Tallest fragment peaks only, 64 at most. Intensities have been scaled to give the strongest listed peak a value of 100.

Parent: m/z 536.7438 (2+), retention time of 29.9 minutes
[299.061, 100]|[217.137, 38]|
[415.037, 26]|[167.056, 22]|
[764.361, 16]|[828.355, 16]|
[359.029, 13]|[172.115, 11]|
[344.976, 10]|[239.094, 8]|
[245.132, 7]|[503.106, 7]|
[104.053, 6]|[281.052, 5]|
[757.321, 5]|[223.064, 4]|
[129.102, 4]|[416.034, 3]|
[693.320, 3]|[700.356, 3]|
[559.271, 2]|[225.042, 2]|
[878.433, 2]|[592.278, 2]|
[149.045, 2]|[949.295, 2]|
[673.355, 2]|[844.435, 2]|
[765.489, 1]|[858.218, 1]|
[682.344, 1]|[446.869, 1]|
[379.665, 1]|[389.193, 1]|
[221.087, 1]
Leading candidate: MIATM(ox)QSM(ox)K
Confidence: strong
Alternatives: -
Modified residues: oxidation on M5 and oxidation on M8
Precursor mass error: -3.0 ppm
Intensity explained: 29%
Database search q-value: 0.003
Residues whose order the peaks leave open: M1-I2, T4-K9
Interpreted peaks: 757.321 [y6], 828.355 [y7 +A], 245.132 [b2 +MI], 129.102 [y1-H2O], 592.278 [y5-CH4SO], 693.320 [y6-CH4SO], 764.361 [y7-CH4SO], 217.137 [a2], 104.053 [immonium M]

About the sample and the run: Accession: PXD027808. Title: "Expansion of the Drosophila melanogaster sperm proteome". This sample is of Drosophila melanogaster origin. Sample conditions: strain: w1118; material: sperm from seminal vesicles; time: 7 days old; medium: cornmeal medium. Protease: trypsin. The mass spectrometer used for acquisition was Q Exactive.